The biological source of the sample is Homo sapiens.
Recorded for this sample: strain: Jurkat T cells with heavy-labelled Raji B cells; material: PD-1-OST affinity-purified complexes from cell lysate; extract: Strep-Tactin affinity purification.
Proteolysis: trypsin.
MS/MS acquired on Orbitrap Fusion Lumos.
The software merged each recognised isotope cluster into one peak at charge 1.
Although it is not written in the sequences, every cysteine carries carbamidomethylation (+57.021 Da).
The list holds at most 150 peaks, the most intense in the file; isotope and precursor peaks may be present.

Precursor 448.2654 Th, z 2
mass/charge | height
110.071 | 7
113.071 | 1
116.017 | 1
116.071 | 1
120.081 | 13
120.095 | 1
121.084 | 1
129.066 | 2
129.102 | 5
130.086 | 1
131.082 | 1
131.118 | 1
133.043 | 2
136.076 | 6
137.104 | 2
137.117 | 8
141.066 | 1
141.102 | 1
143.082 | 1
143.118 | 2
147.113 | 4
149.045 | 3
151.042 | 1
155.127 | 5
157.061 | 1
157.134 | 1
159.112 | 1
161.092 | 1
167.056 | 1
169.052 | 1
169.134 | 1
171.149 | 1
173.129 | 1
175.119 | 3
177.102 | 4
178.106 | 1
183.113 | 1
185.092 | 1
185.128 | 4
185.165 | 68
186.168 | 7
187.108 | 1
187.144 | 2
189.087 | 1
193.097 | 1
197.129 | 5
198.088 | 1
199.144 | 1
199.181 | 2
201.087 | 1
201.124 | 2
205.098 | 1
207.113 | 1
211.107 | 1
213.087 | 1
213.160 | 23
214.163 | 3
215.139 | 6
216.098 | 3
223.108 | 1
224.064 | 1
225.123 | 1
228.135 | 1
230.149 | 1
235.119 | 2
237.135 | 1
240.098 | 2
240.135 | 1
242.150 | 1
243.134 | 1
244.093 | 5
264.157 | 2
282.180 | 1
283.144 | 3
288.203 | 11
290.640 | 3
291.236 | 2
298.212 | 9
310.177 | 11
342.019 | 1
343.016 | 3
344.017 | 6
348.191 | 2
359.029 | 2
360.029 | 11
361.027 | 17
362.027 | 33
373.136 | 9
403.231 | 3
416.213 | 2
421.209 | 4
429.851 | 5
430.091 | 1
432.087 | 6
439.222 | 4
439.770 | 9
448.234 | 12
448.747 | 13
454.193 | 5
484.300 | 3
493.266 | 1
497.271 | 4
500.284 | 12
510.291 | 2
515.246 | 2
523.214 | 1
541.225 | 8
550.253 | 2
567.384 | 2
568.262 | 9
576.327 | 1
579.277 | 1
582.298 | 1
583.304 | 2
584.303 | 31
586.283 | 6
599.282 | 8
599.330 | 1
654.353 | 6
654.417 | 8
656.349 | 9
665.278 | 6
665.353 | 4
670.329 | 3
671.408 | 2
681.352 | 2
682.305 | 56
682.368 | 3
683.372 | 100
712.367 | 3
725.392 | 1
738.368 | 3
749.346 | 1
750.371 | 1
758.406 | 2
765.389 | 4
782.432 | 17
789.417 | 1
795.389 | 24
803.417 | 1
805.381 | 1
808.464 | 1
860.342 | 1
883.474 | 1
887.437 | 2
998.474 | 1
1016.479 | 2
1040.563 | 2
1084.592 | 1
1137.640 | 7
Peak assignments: 185.128 y1 | 185.165 a2 | 186.168 a2 iso1 | 213.160 b2 | 214.163 b2 iso1 | 240.135 y4-H2O²⁺ | 282.180 y2 | 497.271 y4 | 584.303 y5 | 683.372 y6
Plausible peptides:
1) IVVSNTPR[Label:13C(6)15N(4)]	99%
Modifications: a heavy SILAC label on R8
Error: +0.0 ppm
Matched intensity: 30%
Bond coverage: 5 of 7
Organism: Homo sapiens
Observed mass: 894.516 Da